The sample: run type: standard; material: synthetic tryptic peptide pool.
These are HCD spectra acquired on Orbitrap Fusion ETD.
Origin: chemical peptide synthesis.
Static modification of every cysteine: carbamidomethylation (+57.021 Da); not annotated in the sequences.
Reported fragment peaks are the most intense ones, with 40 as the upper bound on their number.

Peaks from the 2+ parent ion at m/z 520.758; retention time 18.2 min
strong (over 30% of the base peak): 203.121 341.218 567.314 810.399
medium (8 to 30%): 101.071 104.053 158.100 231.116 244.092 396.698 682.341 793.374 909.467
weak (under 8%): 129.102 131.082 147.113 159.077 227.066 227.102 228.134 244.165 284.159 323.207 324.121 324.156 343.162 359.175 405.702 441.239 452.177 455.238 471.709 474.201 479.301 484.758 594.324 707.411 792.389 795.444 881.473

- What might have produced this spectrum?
  1) MVQDPEPPK | almost certain

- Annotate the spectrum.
  147.113 y1; 244.165 y2; 341.218 y3; 567.314 y5; 284.159 y5²⁺; 682.341 y6; 810.399 y7; 405.702 y7²⁺; 909.467 y8; 455.238 y8²⁺; 231.116 b2; 359.175 b3; 474.201 b4; 129.102 y1-H2O; 323.207 y3-H2O; 792.389 y7-H2O; 793.374 y7-NH3; 396.698 y7-H2O²⁺; 203.121 a2; 227.102 int(PE); 228.134 int(VQ); 244.092 int(QD); 324.156 int(PEP); 343.162 int(VQD); 101.071 imm. Q; 104.053 imm. M

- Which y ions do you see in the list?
  y1, y2, y3, y5, y6, y7 and y8.

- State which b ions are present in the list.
  b2, b3 and b4.